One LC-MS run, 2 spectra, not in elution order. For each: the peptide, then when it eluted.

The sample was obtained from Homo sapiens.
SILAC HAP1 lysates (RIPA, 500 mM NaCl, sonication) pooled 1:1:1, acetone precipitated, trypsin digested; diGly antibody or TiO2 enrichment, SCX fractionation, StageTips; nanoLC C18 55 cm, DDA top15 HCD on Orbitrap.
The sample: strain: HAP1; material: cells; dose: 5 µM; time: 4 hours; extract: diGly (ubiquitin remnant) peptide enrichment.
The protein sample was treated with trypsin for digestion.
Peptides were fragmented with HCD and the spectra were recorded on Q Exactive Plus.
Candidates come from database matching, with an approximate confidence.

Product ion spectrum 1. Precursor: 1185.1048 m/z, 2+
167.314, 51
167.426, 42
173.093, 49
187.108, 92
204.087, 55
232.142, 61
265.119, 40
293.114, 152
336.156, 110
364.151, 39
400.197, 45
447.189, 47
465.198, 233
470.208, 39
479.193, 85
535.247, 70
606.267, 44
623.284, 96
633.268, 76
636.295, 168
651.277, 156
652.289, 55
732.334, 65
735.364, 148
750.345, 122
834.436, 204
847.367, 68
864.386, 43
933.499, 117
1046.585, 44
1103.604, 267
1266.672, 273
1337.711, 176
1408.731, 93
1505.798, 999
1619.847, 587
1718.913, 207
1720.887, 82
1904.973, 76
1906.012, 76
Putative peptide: TAYEWVNPAAYGLVVVTSSEGR
Assignment confidence: 90%
Competing matches: none found
What each peak is:
167.314, 51 ?
167.426, 42 ?
173.093, 49 b2+
187.108, 92 ?
204.087, 55 ?
232.142, 61 y2+
265.119, 40 internal YE-CO
293.114, 152 internal YE
336.156, 110 b3+
364.151, 39 internal AYE
400.197, 45 internal WVN
447.189, 47 b4-H2O+
465.198, 233 b4+
470.208, 39 ?
479.193, 85 internal YEW
535.247, 70 y5+
606.267, 44 ?
623.284, 96 a5+
633.268, 76 b5-H2O+
636.295, 168 y6+
651.277, 156 b5+
652.289, 55 ?
732.334, 65 b6-H2O+
735.364, 148 y7+
750.345, 122 b6+
834.436, 204 y8+
847.367, 68 b7-NH3+
864.386, 43 b7+
933.499, 117 y9+
1046.585, 44 y10+
1103.604, 267 y11+
1266.672, 273 y12+
1337.711, 176 y13+
1408.731, 93 y14+
1505.798, 999 y15+
1619.847, 587 y16+
1718.913, 207 y17+
1720.887, 82 ?
1904.973, 76 y18+
1906.012, 76 ?
RT: 80.3 min

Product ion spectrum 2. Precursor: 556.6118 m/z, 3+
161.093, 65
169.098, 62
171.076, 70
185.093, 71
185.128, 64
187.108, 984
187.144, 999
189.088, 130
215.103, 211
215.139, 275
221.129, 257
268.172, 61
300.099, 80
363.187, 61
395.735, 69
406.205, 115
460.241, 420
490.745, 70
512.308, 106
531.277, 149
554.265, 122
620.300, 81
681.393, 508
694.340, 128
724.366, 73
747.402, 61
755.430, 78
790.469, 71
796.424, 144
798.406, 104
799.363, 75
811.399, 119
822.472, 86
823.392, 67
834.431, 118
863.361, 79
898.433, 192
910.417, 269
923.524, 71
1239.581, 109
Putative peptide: DVTISK(+114.04)SEYAPSEK
Assignment confidence: 99%
Competing matches: none found
What each peak is:
161.093, 65 ?
169.098, 62 ?
171.076, 70 ?
185.093, 71 ?
185.128, 64 ?
187.108, 984 a2+
187.144, 999 ?
189.088, 130 ?
215.103, 211 b2+
215.139, 275 ?
221.129, 257 ?
268.172, 61 ?
300.099, 80 ?
363.187, 61 y3+
395.735, 69 ?
406.205, 115 ?
460.241, 420 y4+
490.745, 70 ?
512.308, 106 ?
531.277, 149 y5+
554.265, 122 ?
620.300, 81 y10++
681.393, 508 ?
694.340, 128 y6+
724.366, 73 ?
747.402, 61 ?
755.430, 78 ?
790.469, 71 ?
796.424, 144 ?
798.406, 104 ?
799.363, 75 ?
811.399, 119 ?
822.472, 86 ?
823.392, 67 y7+
834.431, 118 ?
863.361, 79 ?
898.433, 192 ?
910.417, 269 y8+
923.524, 71 ?
1239.581, 109 y10+
RT: 34.5 min